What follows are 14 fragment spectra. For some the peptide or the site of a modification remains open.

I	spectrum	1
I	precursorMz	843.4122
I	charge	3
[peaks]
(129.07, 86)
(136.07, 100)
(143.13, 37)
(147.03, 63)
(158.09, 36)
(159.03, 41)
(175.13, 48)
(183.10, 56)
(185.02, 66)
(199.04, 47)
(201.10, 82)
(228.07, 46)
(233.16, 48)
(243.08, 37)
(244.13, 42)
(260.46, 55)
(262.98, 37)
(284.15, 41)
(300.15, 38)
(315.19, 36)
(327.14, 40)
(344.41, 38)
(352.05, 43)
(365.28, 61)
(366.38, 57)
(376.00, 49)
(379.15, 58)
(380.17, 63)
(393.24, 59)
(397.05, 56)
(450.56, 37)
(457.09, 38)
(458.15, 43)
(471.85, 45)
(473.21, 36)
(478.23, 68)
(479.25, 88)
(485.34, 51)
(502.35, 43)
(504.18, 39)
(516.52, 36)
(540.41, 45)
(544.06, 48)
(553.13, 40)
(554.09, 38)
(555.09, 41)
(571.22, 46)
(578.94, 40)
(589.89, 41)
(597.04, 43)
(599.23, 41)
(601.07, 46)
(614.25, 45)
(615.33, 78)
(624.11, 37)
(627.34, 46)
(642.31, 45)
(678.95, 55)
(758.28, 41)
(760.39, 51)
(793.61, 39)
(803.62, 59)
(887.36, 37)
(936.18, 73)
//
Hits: unknown

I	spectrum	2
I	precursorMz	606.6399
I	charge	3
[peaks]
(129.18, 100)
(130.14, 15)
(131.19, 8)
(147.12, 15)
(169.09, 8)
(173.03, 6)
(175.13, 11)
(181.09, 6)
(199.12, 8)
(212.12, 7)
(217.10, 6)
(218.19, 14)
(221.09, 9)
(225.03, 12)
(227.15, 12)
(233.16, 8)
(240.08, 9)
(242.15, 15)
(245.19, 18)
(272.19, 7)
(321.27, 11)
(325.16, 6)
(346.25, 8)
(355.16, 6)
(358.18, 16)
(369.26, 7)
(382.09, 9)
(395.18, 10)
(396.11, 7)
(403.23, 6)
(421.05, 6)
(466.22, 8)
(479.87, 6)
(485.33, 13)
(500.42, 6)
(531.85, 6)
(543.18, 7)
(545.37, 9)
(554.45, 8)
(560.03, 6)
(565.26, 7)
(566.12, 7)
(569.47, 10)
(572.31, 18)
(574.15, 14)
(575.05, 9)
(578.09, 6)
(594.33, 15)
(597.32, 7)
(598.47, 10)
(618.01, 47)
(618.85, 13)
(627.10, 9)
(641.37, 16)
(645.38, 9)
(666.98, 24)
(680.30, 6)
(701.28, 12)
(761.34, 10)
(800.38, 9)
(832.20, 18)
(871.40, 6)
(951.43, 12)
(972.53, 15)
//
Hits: {"EDIKPPAEAKS(ph)PEKAK": "high"}
Assignments:
- 129.18: y1-H2O+
- 147.12: y1+
- 217.10: a2+
- 218.19: y2+
- 227.15: b2-H2O+
- 245.19: b2+
- 321.27: y6-H3PO4++
- 346.25: y3+
- 358.18: b3+
- 421.05: y8-H3PO4++
- 485.33: y9-H3PO4++
- 565.26: b5-H2O+
- 572.31: y5+
- 574.15: precursor-H3PO4+++
- 618.01: y12-H3PO4++ or y11++
- 641.37: y6-H3PO4+
- 666.98: y12++
- 680.30: b6+
- 951.43: b9+

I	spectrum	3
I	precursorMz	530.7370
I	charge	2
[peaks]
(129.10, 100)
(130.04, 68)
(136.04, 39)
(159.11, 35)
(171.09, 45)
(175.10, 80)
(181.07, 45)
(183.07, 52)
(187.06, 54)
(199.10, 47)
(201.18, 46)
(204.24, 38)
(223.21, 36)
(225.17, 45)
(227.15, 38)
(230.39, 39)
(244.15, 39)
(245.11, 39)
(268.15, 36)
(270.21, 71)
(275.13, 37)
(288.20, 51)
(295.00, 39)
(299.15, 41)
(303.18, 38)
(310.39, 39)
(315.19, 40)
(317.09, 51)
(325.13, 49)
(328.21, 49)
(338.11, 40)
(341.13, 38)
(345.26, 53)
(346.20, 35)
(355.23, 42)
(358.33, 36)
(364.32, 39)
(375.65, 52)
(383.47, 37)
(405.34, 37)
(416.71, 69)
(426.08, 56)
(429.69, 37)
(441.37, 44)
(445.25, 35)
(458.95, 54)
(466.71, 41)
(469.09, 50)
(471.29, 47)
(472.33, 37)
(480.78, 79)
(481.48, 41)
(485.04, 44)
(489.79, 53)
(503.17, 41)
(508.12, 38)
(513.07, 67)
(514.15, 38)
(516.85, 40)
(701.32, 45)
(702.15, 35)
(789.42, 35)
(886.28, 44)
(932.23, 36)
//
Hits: {"KCLS(ph)VGMSR": "low", "KCLSVGMS(ph)R": "very low", "SRDY(ph)RGAR": "very low"}
Assignments, taking the likeliest candidate:
- 175.10: y1+
- 204.24: a2+
- 317.09: a3+
- 345.26: b3+
- 481.48: precursor-H3PO4++
- 701.32: b7-H3PO4+
- 886.28: b8+
- 932.23: y8+

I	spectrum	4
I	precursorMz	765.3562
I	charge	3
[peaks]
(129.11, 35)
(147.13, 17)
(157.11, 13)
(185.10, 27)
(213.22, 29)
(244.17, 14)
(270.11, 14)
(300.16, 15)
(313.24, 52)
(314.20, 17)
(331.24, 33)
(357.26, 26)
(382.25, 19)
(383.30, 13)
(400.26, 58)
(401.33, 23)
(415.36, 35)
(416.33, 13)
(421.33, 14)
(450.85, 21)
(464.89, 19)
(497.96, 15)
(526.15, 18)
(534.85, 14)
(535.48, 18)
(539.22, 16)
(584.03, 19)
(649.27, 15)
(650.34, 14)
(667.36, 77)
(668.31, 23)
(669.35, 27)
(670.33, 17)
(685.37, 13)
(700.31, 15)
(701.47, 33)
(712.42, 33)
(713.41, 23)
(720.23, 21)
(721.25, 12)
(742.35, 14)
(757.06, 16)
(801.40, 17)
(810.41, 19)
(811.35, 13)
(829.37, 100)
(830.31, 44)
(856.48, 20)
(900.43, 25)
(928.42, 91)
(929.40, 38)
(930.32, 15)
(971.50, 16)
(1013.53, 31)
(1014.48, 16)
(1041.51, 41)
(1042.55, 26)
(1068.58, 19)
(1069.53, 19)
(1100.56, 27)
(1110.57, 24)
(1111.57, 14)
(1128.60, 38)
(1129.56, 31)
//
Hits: {"SPERTEEVLSPDGSPSKS(ph)PSK": "fairly high"}
Assignments:
- 129.11: y1-H2O+
- 147.13: y1+
- 157.11: a2+
- 185.10: b2+
- 313.24: y3-H2O+
- 331.24: y3+
- 400.26: y4-H3PO4+
- 415.36: b7++
- 464.89: b8++
- 535.48: y10++
- 584.03: y11++
- 700.31: b6+
- 712.42: y7-H3PO4+
- 801.40: a7+
- 810.41: y7+
- 829.37: b7+
- 830.31: b7+ M+1
- 856.48: y9-H3PO4+
- 900.43: a8+
- 928.42: b8+
- 929.40: b8+ M+1
- 971.50: y10-H3PO4+
- 1013.53: a9+
- 1041.51: b9+
- 1042.55: b9+ M+1
- 1068.58: y11-H3PO4+
- 1069.53: y10+
- 1110.57: b10-H2O+
- 1111.57: b10-H2O+ M+1
- 1128.60: b10+
- 1129.56: b10+ M+1

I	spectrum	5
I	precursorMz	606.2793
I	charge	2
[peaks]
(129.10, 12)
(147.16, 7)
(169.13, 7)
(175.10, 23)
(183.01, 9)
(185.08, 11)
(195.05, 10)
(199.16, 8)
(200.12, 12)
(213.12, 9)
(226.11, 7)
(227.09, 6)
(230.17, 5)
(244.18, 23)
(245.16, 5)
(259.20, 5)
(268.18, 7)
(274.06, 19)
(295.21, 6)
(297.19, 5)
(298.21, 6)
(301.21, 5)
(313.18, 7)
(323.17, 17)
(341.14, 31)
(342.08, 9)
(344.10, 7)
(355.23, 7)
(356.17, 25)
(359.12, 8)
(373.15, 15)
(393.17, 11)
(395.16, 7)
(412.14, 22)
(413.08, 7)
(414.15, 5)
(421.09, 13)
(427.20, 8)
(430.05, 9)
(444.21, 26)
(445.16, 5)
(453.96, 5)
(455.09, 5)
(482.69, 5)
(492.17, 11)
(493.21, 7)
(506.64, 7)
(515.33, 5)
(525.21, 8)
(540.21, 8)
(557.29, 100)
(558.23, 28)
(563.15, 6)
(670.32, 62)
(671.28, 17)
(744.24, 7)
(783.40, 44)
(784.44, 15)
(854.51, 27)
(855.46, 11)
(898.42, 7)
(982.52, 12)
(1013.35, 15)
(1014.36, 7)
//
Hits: {"SY(ph)LILSLS(ph)R": "medium", "S(ph)YLILSLS(ph)R": "very low"}
Assignments, taking the likeliest candidate:
- 175.10: y1+
- 244.18: y2-H3PO4+
- 313.18: b2-H2O+
- 444.21: b3+ or y4-H3PO4+
- 455.09: y3+
- 525.21: y4-NH3+
- 670.32: b5+
- 671.28: b5+ M+1
- 783.40: y7-H3PO4+
- 784.44: y7-H3PO4+ M+1

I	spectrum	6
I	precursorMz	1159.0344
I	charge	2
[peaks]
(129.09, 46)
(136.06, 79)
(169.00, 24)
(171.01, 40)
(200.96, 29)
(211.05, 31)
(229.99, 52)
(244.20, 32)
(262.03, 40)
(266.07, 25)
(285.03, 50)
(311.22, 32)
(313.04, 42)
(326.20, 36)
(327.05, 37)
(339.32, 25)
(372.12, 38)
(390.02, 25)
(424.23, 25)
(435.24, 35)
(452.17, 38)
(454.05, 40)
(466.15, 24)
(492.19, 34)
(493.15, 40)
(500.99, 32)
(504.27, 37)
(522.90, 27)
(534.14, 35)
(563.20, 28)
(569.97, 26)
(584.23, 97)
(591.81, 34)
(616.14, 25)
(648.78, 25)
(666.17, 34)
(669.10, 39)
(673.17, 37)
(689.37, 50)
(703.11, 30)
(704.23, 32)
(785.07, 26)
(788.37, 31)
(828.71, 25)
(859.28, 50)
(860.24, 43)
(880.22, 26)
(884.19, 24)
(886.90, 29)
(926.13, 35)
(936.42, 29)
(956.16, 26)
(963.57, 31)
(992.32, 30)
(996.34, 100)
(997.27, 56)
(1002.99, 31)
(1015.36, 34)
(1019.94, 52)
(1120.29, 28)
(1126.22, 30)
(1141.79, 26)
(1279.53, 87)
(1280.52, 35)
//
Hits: {"(pyro)-QTIGNSCGT(ph)IGLIHAVANNQDK": "low", "(pyro)-QT(ph)IGNSCGTIGLIHAVANNQDK": "very low", "(pyro)-QTIGNS(ph)CGTIGLIHAVANNQDK": "very low"}
Assignments, taking the likeliest candidate:
- 129.09: y1-H2O+
- 262.03: y2+
- 326.20: b3+
- 390.02: y3+
- 504.27: y4+
- 584.23: b6+
- 669.10: b7-H2O+
- 689.37: y6+
- 788.37: y7+
- 859.28: y8+
- 996.34: y9+
- 997.27: y9+ M+1
- 1279.53: y12+
- 1280.52: y12+ M+1

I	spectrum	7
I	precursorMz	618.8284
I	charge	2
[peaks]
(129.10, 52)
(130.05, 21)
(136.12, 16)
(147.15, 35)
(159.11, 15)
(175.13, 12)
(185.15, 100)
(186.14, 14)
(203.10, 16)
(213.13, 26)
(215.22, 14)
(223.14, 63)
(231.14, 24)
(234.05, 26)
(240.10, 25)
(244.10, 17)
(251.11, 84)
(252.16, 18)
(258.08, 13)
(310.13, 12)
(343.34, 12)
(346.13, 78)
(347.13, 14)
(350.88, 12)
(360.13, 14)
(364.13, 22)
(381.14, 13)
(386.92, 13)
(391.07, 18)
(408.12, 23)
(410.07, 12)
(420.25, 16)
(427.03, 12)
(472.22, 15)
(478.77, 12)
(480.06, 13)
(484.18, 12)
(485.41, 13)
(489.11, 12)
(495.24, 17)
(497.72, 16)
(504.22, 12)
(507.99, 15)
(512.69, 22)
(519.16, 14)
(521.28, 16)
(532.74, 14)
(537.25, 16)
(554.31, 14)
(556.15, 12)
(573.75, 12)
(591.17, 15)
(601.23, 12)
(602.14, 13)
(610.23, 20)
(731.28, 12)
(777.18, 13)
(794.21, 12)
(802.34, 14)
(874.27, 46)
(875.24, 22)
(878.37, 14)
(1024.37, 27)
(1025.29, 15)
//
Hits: {"VIPLQS(ph)QFPK": "high"}
Assignments:
- 129.10: y1-H2O+
- 147.15: y1+
- 185.15: a2+
- 213.13: b2+
- 244.10: y2+
- 310.13: b3+
- 391.07: y3+
- 512.69: y8++
- 519.16: y4+
- 1024.37: y8+
- 1025.29: y8+ M+1

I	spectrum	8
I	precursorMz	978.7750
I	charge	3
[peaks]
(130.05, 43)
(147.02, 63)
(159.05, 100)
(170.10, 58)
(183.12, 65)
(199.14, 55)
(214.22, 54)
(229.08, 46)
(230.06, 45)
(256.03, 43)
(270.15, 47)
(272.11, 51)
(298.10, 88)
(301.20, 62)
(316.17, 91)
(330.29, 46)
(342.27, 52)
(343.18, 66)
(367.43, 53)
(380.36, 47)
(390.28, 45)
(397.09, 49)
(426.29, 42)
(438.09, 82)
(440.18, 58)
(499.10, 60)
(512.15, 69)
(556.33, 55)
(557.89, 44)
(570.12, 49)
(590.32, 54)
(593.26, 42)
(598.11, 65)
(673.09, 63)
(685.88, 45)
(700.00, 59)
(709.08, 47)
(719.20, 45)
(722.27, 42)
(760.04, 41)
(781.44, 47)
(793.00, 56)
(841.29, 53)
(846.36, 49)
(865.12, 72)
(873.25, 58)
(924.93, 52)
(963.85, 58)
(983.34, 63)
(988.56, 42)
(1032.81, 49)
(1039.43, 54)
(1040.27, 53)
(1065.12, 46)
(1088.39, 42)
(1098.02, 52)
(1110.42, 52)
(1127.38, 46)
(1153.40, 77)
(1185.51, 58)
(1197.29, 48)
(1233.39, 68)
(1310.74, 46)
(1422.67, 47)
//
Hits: no peptide assigned

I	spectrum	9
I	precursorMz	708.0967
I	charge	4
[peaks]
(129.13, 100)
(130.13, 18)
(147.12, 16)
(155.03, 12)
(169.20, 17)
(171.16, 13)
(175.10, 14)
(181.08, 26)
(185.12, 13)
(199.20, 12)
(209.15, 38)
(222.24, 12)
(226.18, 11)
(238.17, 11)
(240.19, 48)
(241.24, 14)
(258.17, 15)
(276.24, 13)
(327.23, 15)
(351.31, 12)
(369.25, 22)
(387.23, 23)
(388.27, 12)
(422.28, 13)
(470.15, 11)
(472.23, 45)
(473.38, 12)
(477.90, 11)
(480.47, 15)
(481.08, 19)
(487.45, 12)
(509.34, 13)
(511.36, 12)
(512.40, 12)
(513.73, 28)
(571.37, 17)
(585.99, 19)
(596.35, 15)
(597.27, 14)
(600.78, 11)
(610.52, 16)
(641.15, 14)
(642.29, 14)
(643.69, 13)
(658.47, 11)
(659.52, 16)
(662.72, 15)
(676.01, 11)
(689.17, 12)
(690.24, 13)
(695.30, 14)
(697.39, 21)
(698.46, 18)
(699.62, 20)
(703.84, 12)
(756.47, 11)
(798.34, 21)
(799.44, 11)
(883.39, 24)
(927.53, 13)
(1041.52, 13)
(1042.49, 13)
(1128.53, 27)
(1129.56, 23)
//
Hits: unassigned

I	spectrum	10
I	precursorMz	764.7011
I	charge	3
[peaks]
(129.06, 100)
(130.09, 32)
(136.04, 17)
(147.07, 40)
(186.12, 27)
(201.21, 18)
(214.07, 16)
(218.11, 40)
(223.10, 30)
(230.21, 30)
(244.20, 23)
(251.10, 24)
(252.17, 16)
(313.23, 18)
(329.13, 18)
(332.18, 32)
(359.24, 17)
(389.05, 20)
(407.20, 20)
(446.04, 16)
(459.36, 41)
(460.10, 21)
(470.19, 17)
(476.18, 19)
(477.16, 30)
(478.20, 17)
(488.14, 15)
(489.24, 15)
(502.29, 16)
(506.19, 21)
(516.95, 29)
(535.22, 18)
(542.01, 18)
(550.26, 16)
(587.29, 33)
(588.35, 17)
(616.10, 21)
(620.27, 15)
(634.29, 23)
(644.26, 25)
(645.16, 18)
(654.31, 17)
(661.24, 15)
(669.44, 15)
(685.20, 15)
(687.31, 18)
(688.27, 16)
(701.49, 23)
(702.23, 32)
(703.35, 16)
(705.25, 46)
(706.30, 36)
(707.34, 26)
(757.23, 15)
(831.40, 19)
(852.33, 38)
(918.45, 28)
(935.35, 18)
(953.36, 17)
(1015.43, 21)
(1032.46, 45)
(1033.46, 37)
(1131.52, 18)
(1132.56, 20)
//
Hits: {"KTCTTVAFT(ph)QVNSEDKGALAK": "medium", "KTCTTVAFTQVNS(ph)EDKGALAK": "very low"}
Assignments, taking the likeliest candidate:
- 129.06: y1-H2O+
- 147.07: y1+
- 218.11: y2+
- 230.21: b2+
- 313.23: y3-H2O+
- 459.36: y5+
- 516.95: y10++
- 535.22: b5+
- 587.29: y6+
- 588.35: y6+ M+1
- 634.29: b6+
- 687.31: b7-H2O+
- 702.23: y7+
- 703.35: y7+ M+1
- 705.25: b7+
- 831.40: y8+
- 852.33: b8+
- 918.45: y9+
- 935.35: b9-H3PO4+
- 1015.43: b9-H2O+ or y10-NH3+
- 1032.46: y10+
- 1131.52: y11+

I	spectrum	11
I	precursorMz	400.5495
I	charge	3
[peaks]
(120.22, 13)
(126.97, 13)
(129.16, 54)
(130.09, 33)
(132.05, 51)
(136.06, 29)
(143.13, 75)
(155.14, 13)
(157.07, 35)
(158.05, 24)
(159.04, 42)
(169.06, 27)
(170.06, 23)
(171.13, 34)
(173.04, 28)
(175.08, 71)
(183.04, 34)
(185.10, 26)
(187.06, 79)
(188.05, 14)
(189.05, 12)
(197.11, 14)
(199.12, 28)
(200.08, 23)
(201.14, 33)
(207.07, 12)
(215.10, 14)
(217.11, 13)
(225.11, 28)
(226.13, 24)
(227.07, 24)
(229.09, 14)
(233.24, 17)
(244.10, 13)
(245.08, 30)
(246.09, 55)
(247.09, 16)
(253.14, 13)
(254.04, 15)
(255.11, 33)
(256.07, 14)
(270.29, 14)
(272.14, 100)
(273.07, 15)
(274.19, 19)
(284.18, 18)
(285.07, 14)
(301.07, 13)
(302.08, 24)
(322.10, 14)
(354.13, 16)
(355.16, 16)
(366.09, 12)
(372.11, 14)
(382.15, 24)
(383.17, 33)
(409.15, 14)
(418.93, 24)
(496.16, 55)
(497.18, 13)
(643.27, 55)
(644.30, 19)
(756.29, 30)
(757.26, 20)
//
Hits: none found

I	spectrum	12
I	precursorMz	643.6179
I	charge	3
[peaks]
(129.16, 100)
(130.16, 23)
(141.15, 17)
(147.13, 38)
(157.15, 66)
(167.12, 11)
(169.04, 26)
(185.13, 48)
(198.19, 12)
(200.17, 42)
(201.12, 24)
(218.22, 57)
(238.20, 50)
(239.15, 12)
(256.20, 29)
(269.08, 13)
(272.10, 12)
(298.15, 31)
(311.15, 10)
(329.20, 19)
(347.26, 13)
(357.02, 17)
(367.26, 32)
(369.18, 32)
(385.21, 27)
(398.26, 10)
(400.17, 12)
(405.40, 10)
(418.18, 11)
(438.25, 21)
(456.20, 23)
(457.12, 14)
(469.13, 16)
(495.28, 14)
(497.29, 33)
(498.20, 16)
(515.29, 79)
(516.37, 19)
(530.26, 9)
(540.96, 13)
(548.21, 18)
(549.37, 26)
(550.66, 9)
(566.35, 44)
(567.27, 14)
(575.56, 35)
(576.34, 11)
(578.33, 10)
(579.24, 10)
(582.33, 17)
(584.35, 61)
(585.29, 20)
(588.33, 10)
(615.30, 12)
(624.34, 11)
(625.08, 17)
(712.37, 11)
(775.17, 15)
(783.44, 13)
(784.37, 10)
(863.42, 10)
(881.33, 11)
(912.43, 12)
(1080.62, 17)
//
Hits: {"AEAPS(ph)KAEAPSKAEAPS(ph)K": "low", "AEAPS(ph)KAEAPS(ph)KAEAPSK": "very low", "AEAPSKAEAPS(ph)KAEAPS(ph)K": "very low"}
Assignments, taking the likeliest candidate:
- 129.16: y1-H2O+
- 147.13: y1+
- 157.15: y3-H3PO4++
- 272.10: b3+
- 369.18: b4+
- 438.25: b5-H3PO4+
- 566.35: b6-H3PO4+
- 567.27: b6-H3PO4+ M+1
- 575.56: b12-H3PO4++
- 584.35: y6-H3PO4+ or y12-H3PO4++
- 615.30: b12-H2O++
- 624.34: b12++ or y12-H2O++
- 712.37: y7-H3PO4+

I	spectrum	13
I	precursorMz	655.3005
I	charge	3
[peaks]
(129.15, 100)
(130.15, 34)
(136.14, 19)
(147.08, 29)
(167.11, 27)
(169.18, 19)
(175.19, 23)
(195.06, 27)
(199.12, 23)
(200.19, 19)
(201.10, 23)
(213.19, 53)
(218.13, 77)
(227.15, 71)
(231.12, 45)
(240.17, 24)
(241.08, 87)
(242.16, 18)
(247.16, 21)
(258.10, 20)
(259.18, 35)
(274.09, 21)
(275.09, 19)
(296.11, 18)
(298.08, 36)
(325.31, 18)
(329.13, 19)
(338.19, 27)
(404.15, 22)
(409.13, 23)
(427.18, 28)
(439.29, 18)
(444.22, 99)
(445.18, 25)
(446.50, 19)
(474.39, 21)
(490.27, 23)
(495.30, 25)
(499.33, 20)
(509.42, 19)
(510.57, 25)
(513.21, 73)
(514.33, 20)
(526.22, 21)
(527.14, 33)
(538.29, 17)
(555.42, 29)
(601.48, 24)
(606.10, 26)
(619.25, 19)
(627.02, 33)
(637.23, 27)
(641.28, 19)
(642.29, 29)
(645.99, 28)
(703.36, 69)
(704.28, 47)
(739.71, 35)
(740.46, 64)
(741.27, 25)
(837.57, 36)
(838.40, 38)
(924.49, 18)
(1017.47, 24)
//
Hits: {"EEEPEAEKSPVKS(ph)PEAK": "fairly high"}
Assignments:
- 129.15: y1-H2O+
- 147.08: y1+
- 201.10: y2-NH3+
- 218.13: y2+
- 231.12: a2+
- 241.08: b2-H2O+
- 259.18: b2+
- 329.13: y3-H2O+
- 427.18: y4-NH3+ or y11+++
- 444.22: y4+
- 445.18: y4+ M+1
- 513.21: y5-H3PO4+
- 514.33: y5-H3PO4+ M+1
- 627.02: y12-H3PO4++
- 641.28: y6-H3PO4+
- 740.46: y13++ or y7-H3PO4+
- 838.40: y7+
- 924.49: y9-H3PO4+

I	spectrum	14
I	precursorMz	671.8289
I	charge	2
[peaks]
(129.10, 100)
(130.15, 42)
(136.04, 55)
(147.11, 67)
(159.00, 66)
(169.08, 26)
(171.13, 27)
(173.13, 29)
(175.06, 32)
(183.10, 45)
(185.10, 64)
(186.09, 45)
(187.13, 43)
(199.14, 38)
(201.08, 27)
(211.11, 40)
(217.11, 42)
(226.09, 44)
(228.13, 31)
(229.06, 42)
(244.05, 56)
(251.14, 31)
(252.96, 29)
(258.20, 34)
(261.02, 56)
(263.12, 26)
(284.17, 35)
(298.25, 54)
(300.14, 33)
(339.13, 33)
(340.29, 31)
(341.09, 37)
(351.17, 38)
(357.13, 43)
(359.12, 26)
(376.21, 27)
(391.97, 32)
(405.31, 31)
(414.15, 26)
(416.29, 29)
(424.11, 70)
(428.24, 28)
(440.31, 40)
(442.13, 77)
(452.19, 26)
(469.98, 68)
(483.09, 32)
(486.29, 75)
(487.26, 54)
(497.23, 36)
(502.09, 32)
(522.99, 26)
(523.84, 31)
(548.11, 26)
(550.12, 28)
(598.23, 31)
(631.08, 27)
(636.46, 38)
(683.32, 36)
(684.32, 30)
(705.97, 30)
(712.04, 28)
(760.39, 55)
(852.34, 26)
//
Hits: {"ATAPNYSIS(ph)LPK isolated at M+1": "low", "ATAPNYS(ph)ISLPK isolated at M+1": "low"}
Assignments, taking the likeliest candidate:
- 136.04: imm(Y)
- 147.11: y1+
- 173.13: b2+
- 226.09: y2-H2O+ or b3-H2O+
- 244.05: y2+ or b3+
- 339.13: y3-H2O+
- 341.09: b4+
- 357.13: y3+
- 452.19: y8-H3PO4++

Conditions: The sample was sourced from Mus musculus. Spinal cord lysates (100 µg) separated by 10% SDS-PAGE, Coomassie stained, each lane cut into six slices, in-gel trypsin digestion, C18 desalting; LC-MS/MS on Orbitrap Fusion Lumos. Mass spectrometer: Orbitrap Fusion Lumos. Expect fragment mass errors of up to 0.5 m/z.